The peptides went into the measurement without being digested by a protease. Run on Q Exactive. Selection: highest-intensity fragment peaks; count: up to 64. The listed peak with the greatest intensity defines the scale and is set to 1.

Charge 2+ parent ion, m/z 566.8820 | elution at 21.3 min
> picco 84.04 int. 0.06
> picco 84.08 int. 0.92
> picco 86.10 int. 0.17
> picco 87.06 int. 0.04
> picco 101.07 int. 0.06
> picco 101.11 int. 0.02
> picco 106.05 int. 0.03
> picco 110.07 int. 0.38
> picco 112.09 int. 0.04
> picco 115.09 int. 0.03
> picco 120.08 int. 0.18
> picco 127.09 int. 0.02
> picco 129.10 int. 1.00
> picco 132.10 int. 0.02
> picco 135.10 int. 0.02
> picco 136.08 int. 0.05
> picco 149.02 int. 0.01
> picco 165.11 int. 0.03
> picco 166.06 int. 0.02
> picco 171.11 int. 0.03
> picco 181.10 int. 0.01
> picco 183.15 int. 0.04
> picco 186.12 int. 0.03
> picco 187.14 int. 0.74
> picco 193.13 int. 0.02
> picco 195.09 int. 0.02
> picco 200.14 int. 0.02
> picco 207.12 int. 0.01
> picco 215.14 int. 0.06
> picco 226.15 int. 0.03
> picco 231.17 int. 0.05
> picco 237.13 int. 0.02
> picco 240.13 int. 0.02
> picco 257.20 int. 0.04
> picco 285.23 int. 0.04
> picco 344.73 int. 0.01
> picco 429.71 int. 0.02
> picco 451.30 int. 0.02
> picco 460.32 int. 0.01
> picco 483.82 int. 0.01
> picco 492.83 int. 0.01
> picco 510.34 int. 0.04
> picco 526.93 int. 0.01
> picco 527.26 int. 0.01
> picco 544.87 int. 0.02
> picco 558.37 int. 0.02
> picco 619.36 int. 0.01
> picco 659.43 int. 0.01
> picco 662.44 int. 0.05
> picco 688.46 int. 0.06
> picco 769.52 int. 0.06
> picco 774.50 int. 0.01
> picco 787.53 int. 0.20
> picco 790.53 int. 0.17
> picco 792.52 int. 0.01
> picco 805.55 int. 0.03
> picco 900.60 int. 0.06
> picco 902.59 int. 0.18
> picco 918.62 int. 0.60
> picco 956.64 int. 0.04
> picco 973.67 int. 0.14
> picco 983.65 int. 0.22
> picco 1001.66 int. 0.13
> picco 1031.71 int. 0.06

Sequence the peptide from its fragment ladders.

The precursor m/z of 566.8820 at charge 2+ translates to a neutral mass of 1131.749 Da.

y ladder from the C-terminus, baseline water + proton = 19.018:
y1 132.10: +113.08 = L/I
y2 231.17: +99.07 = V
y 662.44: +431.27 = an unresolved gap
y 790.53: +128.09 = K
y 918.62: +128.09 = K
y 1031.71: +113.09 = L/I
From: last y ion; to: whole peptide (MH+); difference: 101.05 = T

b ladder from the N-terminus, baseline proton = 1.007:
b2 215.14: +214.13 = possibly L/I + T
b 774.50: +559.36 = an unresolved gap
b 902.59: +128.09 = K
b 1001.66: +99.07 = V
How far from the last b ion to MH+ minus water? 113.09 = L/I

From b 774.50, y 662.44 and the neutral mass: 303.18 = possibly F + R

Sequence with mass gaps: TLKK[303.18 Da]KVL. Mass does not tell L from I, so L stands for either.

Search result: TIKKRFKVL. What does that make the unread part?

RF accounts for the 303.18 gap (calc. 303.170).
Peptide mass: 1131.749 Da (calculated).

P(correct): 0.99
Fragment annotation:
ion	m/z
immonium K-NH3	84.08
a(2)	187.14
y(7)	918.62
b(8)-H2O	983.65
b(7)	902.59
immonium F	120.08
immonium L/I	86.10
y(6)	790.53
a(8)	973.67
b(8)	1001.66
y(8)	1031.71
b(2)	215.14
y(5)	662.44
y(2)	231.17
immonium R-NH3	112.09
KK internal	257.20
y(1)	132.10
immonium K	101.11
parent-NH3^2+	558.37
y(7)-NH3^2+	451.30
b(6)	774.50